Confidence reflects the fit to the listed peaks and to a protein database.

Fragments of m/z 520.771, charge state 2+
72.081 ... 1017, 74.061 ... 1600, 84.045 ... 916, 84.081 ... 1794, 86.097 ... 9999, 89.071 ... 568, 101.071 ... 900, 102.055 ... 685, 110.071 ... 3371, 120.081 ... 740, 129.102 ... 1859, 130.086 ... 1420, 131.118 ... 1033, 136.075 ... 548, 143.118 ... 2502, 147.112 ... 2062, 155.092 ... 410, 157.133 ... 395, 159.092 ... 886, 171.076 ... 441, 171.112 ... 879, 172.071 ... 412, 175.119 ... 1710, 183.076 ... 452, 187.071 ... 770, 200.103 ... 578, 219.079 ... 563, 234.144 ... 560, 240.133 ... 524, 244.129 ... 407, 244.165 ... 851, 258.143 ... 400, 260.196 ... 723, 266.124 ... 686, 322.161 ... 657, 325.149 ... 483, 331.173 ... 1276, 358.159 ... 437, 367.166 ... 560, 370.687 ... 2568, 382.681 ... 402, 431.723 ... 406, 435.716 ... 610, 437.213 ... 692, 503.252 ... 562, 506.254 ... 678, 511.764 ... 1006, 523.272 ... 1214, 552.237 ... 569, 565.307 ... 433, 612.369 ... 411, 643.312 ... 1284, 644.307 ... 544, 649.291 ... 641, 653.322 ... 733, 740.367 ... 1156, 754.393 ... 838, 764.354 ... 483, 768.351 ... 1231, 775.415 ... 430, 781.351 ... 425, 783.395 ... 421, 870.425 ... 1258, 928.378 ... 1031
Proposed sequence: unassigned
Observed mass: 1039.527 Da

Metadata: The sample under study is from Mus musculus. Experimental condition: genotype: wild type. The proteins underwent trypsin digestion. Fragmentation by HCD; spectra measured on Q Exactive Plus.